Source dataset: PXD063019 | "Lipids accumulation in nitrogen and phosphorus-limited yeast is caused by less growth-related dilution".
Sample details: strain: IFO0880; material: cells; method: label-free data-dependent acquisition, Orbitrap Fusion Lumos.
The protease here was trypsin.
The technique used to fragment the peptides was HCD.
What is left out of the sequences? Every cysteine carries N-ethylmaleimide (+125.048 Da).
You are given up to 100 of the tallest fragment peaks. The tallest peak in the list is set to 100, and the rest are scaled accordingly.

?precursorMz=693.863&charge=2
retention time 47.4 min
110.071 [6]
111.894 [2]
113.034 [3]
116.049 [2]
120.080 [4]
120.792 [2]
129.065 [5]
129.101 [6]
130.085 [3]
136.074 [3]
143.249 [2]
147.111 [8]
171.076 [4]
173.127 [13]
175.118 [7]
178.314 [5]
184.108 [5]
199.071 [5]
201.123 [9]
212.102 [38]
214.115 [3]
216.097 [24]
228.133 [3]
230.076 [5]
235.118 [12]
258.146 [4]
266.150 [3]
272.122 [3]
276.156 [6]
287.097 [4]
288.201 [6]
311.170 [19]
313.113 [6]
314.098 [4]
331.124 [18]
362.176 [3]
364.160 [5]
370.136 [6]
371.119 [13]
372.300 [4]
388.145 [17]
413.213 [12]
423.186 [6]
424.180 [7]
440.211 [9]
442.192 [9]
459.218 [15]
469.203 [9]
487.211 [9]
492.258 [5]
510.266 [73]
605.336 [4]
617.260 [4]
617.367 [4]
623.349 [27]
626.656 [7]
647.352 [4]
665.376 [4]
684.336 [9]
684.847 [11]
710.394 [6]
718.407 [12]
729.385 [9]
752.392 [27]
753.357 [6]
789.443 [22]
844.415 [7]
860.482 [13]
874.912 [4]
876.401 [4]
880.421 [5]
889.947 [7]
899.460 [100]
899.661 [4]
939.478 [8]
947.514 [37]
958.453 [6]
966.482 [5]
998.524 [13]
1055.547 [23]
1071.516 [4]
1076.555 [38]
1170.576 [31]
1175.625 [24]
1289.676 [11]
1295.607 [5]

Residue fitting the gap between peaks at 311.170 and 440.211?
The distance between the peaks is 129.041, which fits the residue mass of glutamate (E), 129.043.

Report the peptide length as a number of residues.
13 residues in total.

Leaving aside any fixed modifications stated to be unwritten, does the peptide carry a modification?
Negative.

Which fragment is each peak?
1076.555,y(10)
212.102,b(2)
947.514,y(9)
1175.625,y(11)
789.443,y(7)
311.170,b(3)
860.482,y(8)
718.407,y(6)
1289.676,y(12)
440.211,b(4)
175.118,y(1)
423.186,b(4)-NH3
288.201,y(2)
184.108,a(2)

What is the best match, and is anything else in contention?
* PNVESAATTVELR, 99%

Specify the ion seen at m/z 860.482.
m/z: 860.482 | Ion: y(8) | Description: the last 8 residues (AATTVELR), charge 1+